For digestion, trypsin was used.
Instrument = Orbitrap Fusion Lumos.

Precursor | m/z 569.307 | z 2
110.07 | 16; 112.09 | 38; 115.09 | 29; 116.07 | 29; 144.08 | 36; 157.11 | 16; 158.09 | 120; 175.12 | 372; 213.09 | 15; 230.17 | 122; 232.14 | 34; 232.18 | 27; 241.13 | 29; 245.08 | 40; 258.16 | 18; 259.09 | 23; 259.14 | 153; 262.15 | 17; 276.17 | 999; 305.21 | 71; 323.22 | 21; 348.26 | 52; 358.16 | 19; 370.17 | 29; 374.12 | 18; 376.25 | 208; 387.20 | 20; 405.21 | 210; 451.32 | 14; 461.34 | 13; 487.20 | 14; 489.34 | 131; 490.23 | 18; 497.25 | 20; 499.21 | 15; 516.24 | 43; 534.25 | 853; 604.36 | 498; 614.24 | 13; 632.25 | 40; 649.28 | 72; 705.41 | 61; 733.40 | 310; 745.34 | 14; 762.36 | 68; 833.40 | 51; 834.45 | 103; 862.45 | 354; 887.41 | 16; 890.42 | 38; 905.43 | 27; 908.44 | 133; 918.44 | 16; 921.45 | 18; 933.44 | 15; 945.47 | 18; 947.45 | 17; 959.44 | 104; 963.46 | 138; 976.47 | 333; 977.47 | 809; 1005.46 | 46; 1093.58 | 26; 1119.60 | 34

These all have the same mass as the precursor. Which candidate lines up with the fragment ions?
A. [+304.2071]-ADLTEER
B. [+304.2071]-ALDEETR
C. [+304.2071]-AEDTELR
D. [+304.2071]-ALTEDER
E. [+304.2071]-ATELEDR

Option B. Matched b and y ions stand at 7 for A, 11 for B, 3 for C, 6 for D and 3 for E.

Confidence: 99%
Annotation:
175.12: y1 +R
276.17: y2 +T
405.21: y3 +E
534.25: y4 +E
649.28: y5 +D
762.36: y6 +L
376.25: b1 +[+304.2071]-A
489.34: b2 +L
604.36: b3 +D
733.40: b4 +E
862.45: b5 +E
157.11: y1-H2O
158.09: y1-NH3
258.16: y2-H2O
259.14: y2-NH3
387.20: y3-H2O
516.24: y4-H2O
632.25: y5-NH3
745.34: y6-NH3
945.47: b6-H2O
348.26: a1
461.34: a2
705.41: a4
834.45: a5
245.08: internal DE
259.09: internal EE
358.16: internal LDE
374.12: internal DEE
487.20: internal LDEE
112.09: immonium R-NH3
305.21: whole tag